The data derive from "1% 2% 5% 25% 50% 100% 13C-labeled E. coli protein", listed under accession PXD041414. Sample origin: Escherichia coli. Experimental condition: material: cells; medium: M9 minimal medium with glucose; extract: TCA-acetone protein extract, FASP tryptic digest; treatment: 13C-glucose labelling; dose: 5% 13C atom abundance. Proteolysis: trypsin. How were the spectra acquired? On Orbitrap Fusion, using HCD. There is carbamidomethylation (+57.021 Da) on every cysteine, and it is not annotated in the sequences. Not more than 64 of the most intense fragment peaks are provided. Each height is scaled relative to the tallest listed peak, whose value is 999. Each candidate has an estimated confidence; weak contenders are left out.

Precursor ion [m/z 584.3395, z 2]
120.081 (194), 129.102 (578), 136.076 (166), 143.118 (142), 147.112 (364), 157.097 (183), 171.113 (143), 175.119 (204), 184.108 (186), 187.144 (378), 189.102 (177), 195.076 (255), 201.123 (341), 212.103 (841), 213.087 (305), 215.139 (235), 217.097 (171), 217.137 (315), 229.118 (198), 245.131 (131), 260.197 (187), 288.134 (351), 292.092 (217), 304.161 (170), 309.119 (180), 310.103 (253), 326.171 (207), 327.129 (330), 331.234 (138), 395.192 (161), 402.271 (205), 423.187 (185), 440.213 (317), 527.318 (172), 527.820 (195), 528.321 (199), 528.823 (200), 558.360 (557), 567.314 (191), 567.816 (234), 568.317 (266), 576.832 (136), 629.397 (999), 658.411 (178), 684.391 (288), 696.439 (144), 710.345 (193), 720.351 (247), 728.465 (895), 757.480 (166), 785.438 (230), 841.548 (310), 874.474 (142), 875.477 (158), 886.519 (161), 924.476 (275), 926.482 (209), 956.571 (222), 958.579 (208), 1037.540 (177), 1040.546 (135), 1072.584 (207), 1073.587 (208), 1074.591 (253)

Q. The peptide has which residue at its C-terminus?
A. Lysine, i.e. K.

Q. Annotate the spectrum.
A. y1+ 147.112; y2+ 260.197; y3+ 331.234; y4+ 402.271; y6+ 558.360; y7+ 629.397; y8+ 728.465; y9+ 841.548; y10+ 956.571; y11++ 527.318; b2+ 212.103; b3+ 327.129; b4+ 440.213; y1-H2O+ 129.102; b2-NH3+ 195.076; b3-H2O+ 309.119; b3-NH3+ 310.103; b4-NH3+ 423.187; a2+ 184.108; internal PDI 326.171; y11++ isotope 527.820; y11++ 2nd isotope 528.321; y11++ 3rd isotope 528.823

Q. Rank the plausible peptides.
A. NPDIVAGVAALK
Reliability: secure
Other contenders: none found

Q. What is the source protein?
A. Coenzyme A biosynthesis bifunctional protein CoaBC (coaBC, P0ABQ0), residues 307 to 318.

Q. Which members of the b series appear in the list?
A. b2, b3 and b4.